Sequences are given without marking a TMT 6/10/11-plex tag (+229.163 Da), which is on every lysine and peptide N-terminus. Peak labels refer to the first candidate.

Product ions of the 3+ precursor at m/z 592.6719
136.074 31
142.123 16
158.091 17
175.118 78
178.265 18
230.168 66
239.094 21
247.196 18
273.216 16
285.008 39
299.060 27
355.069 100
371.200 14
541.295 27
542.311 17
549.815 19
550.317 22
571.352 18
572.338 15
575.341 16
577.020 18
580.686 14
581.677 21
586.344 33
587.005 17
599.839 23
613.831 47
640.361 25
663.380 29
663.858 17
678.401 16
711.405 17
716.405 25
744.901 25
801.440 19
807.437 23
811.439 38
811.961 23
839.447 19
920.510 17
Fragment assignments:
y1 +R	175.12
y5	678.40
y6 +E	807.44
y7 +L	920.51
y12++	716.41
b8++	549.82
b9++ +Q	613.83
b10++ +V	663.38
b11++ +Y	744.90
b12++ +I	801.44
y1-NH3	158.09
b3-NH3	541.30
b4-NH3	640.36
b5-NH3	711.41
b6-NH3	839.45
prec-NH3+++	587.01
imm. Y	136.07
cleaved tag	230.17
b8++ 13C	550.32
Possible peptides:
- DGRVAQLEQVYIR, probability 99%
Chemical formula: C75[13C]4H131N22[15N]O23; Calculated monoisotopic mass: 1774.9893 Da; Precursor error: +2.6 ppm; Order not shown by the fragments: G2-Q6

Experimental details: The study covers Homo sapiens and Rattus norvegicus. Proteins were subjected to digestion with Arg-C. Peptides were fragmented with HCD and the spectra were recorded on Orbitrap Fusion Lumos.